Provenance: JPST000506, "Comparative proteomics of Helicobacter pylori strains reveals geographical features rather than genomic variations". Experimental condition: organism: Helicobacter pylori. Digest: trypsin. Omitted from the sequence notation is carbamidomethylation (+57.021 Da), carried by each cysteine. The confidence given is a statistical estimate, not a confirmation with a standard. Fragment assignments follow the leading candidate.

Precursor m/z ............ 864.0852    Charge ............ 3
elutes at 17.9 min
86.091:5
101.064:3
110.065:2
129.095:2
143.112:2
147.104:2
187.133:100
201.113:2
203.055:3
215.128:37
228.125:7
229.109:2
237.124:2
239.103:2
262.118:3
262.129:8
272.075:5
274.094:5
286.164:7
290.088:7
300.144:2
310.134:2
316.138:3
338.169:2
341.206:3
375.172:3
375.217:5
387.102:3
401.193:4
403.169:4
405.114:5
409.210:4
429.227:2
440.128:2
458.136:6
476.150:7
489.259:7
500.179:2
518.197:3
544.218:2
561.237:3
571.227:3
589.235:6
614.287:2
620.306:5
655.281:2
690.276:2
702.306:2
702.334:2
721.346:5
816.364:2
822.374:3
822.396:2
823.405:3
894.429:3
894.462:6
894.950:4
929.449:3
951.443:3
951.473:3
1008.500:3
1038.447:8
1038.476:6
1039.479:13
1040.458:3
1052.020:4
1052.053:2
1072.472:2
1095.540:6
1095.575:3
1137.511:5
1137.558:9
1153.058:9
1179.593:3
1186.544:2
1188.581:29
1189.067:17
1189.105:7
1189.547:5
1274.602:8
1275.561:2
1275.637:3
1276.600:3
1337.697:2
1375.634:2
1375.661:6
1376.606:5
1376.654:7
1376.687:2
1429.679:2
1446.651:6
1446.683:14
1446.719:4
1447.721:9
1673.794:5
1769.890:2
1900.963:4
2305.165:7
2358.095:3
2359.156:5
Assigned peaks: 375.217 is y3, 401.193 is b4, 429.227 is SDIL internal, 489.259 is y4, 620.306 is y5, 690.276 is b7, 721.346 is y6, 822.396 is y7, 894.462 is y16++, 894.950 is y16++ iso1, 951.443 is y8, 1008.500 is y18++, 1038.476 is y9, 1052.020 is y19++, 1095.540 is y20++, 1137.558 is y10, 1153.058 is y21++, 1179.593 is y22-H2O++, 1188.581 is y22++, 1189.067 is y22++ iso1, 1274.602 is y11, 1375.661 is y12, 1376.654 is y12 iso1, 1376.687 is y12 iso1, 1429.679 is y13-NH3, 1446.683 is y13, 1769.890 is y16-H2O, 1900.963 is y17, 2305.165 is y21, 2358.095 is y22-H2O, 2359.156 is y22-NH3
First choice: TLADSSDILN[Deamidated]IATHVSETTMNLDK
Estimated probability: 0.80